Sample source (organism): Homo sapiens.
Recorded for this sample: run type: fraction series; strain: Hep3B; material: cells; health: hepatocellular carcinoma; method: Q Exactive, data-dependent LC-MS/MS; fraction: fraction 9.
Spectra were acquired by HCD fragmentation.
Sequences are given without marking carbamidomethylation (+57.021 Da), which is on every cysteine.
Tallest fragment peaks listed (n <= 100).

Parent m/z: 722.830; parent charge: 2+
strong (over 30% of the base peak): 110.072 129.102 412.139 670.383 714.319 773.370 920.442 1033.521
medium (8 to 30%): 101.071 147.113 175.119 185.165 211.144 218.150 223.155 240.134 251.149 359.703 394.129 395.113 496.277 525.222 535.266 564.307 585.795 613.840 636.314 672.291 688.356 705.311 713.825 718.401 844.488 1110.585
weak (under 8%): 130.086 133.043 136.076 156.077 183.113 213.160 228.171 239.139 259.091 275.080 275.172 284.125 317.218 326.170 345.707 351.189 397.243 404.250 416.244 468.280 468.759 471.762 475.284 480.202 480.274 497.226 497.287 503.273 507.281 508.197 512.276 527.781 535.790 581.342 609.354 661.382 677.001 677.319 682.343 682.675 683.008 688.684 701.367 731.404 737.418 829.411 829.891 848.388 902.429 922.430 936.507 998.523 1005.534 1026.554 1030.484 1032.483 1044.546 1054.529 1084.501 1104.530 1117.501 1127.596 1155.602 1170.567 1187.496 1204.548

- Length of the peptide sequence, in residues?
  11 amino acid residues.

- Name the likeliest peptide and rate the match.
  CNHIFHTSCLR
Estimated probability: 99%

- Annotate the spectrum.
  175.119 y1, 535.266 y4, 636.314 y5, 773.370 y6, 920.442 y7, 1033.521 y8, 585.795 y9^2, 275.080 b2, 412.139 b3, 525.222 b4, 672.291 b5, 902.429 y7-H2O, 394.129 b3-H2O, 395.113 b3-NH3, 508.197 b4-NH3, 133.043 a1, 497.226 a4, 713.825 p-H2O^2, 714.319 p-NH3^2, 110.072 Imm-H

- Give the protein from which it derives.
  E3 ubiquitin-protein ligase synoviolin (SYVN1, Q86TM6), residues 307 to 317.

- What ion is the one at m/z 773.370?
  The identity of the m/z 773.370 peak is y6: the last 6 residues (HTSCLR), charge 1+.

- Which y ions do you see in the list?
  y1, y4, y5, y6, y7, y8 and y9.